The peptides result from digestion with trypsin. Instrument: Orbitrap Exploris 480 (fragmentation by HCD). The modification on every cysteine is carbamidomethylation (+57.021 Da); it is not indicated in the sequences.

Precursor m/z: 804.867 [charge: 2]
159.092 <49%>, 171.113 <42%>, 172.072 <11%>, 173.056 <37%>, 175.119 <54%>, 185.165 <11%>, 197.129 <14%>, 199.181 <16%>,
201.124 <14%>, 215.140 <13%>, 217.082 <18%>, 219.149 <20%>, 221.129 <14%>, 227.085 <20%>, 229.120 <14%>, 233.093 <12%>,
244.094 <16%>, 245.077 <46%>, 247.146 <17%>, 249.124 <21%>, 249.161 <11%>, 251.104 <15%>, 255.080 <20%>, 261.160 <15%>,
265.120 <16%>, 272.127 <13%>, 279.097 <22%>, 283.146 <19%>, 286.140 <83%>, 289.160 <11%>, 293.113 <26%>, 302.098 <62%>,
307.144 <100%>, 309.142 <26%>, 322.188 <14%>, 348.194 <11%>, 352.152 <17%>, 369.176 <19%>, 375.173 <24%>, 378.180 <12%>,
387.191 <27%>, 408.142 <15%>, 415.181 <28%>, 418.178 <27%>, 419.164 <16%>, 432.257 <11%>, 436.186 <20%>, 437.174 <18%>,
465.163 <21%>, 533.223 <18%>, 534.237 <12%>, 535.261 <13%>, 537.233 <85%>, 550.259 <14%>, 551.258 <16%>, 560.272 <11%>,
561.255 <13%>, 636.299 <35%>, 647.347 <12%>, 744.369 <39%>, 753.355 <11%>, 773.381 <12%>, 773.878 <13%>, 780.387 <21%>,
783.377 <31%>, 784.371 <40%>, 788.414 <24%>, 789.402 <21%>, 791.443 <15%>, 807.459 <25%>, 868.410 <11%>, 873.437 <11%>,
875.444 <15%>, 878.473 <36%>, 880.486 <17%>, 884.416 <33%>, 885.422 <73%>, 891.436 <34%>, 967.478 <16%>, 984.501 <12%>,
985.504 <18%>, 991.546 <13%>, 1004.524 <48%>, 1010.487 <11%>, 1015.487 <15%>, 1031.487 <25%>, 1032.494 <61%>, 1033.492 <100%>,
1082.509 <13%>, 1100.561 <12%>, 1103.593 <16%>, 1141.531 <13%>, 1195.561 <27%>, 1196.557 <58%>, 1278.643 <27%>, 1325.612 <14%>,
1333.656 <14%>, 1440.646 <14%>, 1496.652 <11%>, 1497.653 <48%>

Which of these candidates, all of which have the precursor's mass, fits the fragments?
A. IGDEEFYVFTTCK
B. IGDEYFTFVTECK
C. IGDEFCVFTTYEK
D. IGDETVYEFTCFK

B
Matched b and y fragment ions: 4 for A, 10 for B, 3 for C and 3 for D.

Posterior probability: 99%
Peak assignments: 171.113 is b2, 286.140 is b3, 302.098 is int GDE, 307.144 is y2, 348.194 is int TFV, 387.191 is a4, 408.142 is int DEY, 415.181 is b4, 418.178 is y3-H2O, 419.164 is y3-NH3, 436.186 is y3, 465.163 is int GDEY, 537.233 is y4, 636.299 is y5, 783.377 is y6, 884.416 is y7, 1031.487 is y8